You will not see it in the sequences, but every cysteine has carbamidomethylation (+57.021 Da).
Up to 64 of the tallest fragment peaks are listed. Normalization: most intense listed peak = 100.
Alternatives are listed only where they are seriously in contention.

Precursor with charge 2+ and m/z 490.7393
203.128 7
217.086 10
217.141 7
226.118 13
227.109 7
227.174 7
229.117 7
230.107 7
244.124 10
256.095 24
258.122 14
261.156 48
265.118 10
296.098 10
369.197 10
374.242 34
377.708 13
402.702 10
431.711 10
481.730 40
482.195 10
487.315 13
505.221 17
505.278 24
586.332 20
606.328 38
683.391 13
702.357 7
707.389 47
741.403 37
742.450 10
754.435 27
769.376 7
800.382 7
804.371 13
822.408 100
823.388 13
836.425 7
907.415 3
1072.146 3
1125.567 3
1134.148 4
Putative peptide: GTDTTMINK
Assignment confidence: likely
Competing matches: GTDTTMLNK - unlikely
Measured neutral mass: 979.464 Da
Labelled peaks (best match): b(3)-H2O (256.10) | y(2) (261.16) | y(3) (374.24) | y(7)-H2O++ (402.70) | p-H2O++ (481.73) | y(4) (505.28) | y(5) (606.33) | y(6) (707.39) | y(7) (822.41)

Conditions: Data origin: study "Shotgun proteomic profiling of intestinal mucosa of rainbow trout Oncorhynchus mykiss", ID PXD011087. In terms of species, the sample is from Oncorhynchus mykiss. Experimental condition: material: posterior intestinal mucosa; treatment: Yersinia ruckeri biotype 2 (A7959-11) bath exposure; time: 3 days post exposure; extract: FASP tryptic digest. Proteins were proteolysed with trypsin. The instrument in this experiment was TripleTOF 5600.